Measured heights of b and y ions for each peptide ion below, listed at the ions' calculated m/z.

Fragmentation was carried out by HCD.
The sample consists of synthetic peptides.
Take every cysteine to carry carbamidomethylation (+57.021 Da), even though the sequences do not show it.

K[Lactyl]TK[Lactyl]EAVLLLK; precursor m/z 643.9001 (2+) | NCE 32
147.113	80	y1
260.197	66	y2
302.171	54	b2
373.281	36	y3
457.763	3	b7(2+)
486.365	40	y4
493.318	12	y8(2+)
502.287	56	b3
543.842	7	y9(2+)
585.433	18	y5
631.330	15	b4
656.471	47	y6
702.367	25	b5
785.513	70	y7
801.435	22	b6
914.519	17	b7
985.629	100	y8
1027.603	5	b8
1086.677	57	y9
1140.688	1	b9

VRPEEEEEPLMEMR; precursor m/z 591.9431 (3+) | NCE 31
175.119	100	y1
256.177	26	b2
306.159	48	y2
306.161	48	b5(2+)
370.682	6	b6(2+)
388.693	53	y6(2+)
435.202	34	y3
435.204	34	b7(2+)
453.215	4	y7(2+)
482.272	7	b4
499.725	8	b8(2+)
548.251	3	b9(2+)
566.242	63	y4
611.315	16	b5
670.314	1	b11(2+)
679.327	26	y5
740.357	56	b6
759.826	1	y12(2+)
776.379	100	y6
869.400	50	b7
905.422	7	y7
998.443	53	b8
1034.464	4	y8
1208.579	3	b10

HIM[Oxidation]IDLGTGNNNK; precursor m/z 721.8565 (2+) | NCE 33
147.113	11	y1
251.150	100	b2
261.156	21	y2
375.199	7	y3
398.186	12	b3
489.242	11	y4
511.270	8	b4
546.263	15	y5
626.297	24	b5
647.311	11	y6
704.332	33	y7
739.381	18	b6
796.402	10	b7
817.416	29	y8
897.450	6	b8
932.443	26	y9
954.471	7	b9
1045.527	23	y10
1068.514	10	b10
1182.557	8	b11
1192.563	34	y11
1305.647	9	y12